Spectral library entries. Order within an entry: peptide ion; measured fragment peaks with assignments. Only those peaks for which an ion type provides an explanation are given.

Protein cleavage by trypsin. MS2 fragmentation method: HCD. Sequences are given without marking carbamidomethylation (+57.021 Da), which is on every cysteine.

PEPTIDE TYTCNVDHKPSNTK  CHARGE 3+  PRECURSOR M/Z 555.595
• 237.123 → 1.000 <a2+>
• 700.832 → 0.885 <y12++>
• 549.924 → 0.344 <prec-NH3+++>
• 549.590 → 0.309 <prec-H2O+++>
• 546.287 → 0.294 <y5+>
• 265.118 → 0.215 <b2+>
• 691.827 → 0.123 <y12-H2O++>
• 650.308 → 0.107 <y11++>
• 406.224 → 0.092 <y7++>
• 262.086 → 0.089 <int. TC>
• 674.383 → 0.077 <y6+>
• 266.161 → 0.069 <int. HK>
• 782.364 → 0.064 <y13++>
• 811.437 → 0.064 <y7+>
• 521.912 → 0.058 <y13+++>
• 528.277 → 0.058 <y5-H2O+>
• 926.469 → 0.055 <y8+>
• 275.081 → 0.055 <int. CN>
• 1139.582 → 0.039 <y10+>
• 248.160 → 0.038 <y2+>
• 570.295 → 0.037 <y10++>
• 449.235 → 0.035 <y4+>
• 376.128 → 0.034 <int. TCN>
• 381.187 → 0.032 <int. DHK>
• 467.556 → 0.032 <y12+++>
• 641.304 → 0.031 <y11-H2O++>
• 234.091 → 0.030 <int. TC-CO>
• 299.135 → 0.028 <int. PSN>
• 773.856 → 0.025 <y13-NH3++>
• 253.093 → 0.021 <int. DH>
• 475.198 → 0.019 <int. TCNV>
• 374.149 → 0.019 <int. CNV>
• 561.781 → 0.019 <y10-NH3++>
• 400.183 → 0.019 <int. PSNT>
• 908.452 → 0.018 <y8-H2O+>
• 247.108 → 0.018 <b2-H2O+>
• 362.202 → 0.018 <y3+>
• 721.299 → 0.017 <b6-H2O+>
Confidence: 99%

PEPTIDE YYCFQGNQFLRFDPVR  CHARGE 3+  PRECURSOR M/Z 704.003
• 371.239 → 1.000 <y3+>
• 892.436 → 0.827 <y14++>
• 299.138 → 0.707 <a2+>
• 812.421 → 0.518 <y13++>
• 175.119 → 0.349 <y1+>
• 674.859 → 0.349 <y11++>
• 738.888 → 0.340 <y12++>
• 327.133 → 0.229 <b2+>
• 280.111 → 0.188 <int. CF-CO>
• 595.293 → 0.177 <y14+++>
• 487.163 → 0.172 <b3+>
• 973.965 → 0.118 <y15++>
• 730.377 → 0.079 <y12-NH3++>
• 698.327 → 0.073 <prec-NH3+++>
• 308.106 → 0.070 <int. CF>
• 354.212 → 0.061 <y3-NH3+>
• 169.133 → 0.055 <int. PV-CO>
• 324.100 → 0.050 <int. YC>
• 884.421 → 0.048 <y14-NH3++ M+1>
• 436.163 → 0.047 <int. CFQ>
• 197.128 → 0.041 <int. PV>
• 276.133 → 0.037 <int. FQ>
• 883.921 → 0.037 <y14-NH3++>
• 646.848 → 0.037 <y10++ M+1>
• 158.092 → 0.037 <y1-NH3+>
• 257.160 → 0.035 <y2-NH3+>
• 213.087 → 0.035 <int. DP>
• 649.645 → 0.033 <y15+++>
• 762.290 → 0.032 <b5+>
• 646.342 → 0.027 <y10++>
• 885.493 → 0.026 <y7-NH3+>
Confidence: 99%

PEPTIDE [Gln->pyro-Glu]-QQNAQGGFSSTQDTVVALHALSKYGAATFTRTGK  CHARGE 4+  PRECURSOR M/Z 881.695
• 354.140 → 1.000 <b3+>
• 991.179 → 0.899 <y29+++>
• 425.177 → 0.863 <b4+>
• 240.098 → 0.315 <b2+>
• 877.691 → 0.277 <prec-NH3++++ M+1>
• 904.142 → 0.274 <y26+++>
• 1033.866 → 0.269 <y30+++>
• 553.235 → 0.224 <b5+>
• 877.440 → 0.202 <prec-NH3++++>
• 1154.625 → 0.201 <y22++ M+1>
• 610.257 → 0.194 <b6+>
• 1009.542 → 0.169 <y10+>
• 972.172 → 0.163 <y28+++>
• 1172.604 → 0.156 <y11+>
• 875.467 → 0.156 <y25+++ M+1>
• 397.182 → 0.155 <a4+>
• 1154.125 → 0.127 <y22++>
• 953.164 → 0.123 <y27+++>
• 1387.731 → 0.116 <y13+>
• 337.114 → 0.114 <b3-NH3+>
• 996.551 → 0.111 <y19++>
• 947.023 → 0.109 <y18++>
• 1571.856 → 0.107 <y15+>
• 877.192 → 0.107 <prec-H2O++++>
• 158.092 → 0.104 <int. NA-CO>
• 1096.611 → 0.104 <y21++>
• 186.087 → 0.104 <int. NA>
• 854.959 → 0.100 <y16++>
• 667.279 → 0.099 <b7+>
• 536.209 → 0.092 <b5-NH3+>
• 212.102 → 0.087 <a2+>
• 1500.818 → 0.084 <y14+>
• 875.133 → 0.084 <y25+++>
• 1218.157 → 0.082 <y23++>
• 314.146 → 0.080 <int. QNA>
• 222.087 → 0.077 <b2-H2O+>
• 442.205 → 0.076 <int. QNAQ>
• 1708.917 → 0.075 <y16+>
• 1312.193 → 0.074 <y25++>
• 1046.598 → 0.073 <y20++ M+1>
• 1268.679 → 0.068 <y24++>
• 322.187 → 0.066 <int. ALH>
• 209.103 → 0.064 <int. HA>
• 326.146 → 0.064 <a3+>
• 810.446 → 0.063 <y7+>
• 814.346 → 0.061 <b8+>
• 911.502 → 0.061 <y17++>
• 846.123 → 0.058 <y24+++>
• 1300.695 → 0.056 <y12+>
• 1046.093 → 0.048 <y20++>
• 1355.714 → 0.046 <y26++>
Confidence: 99%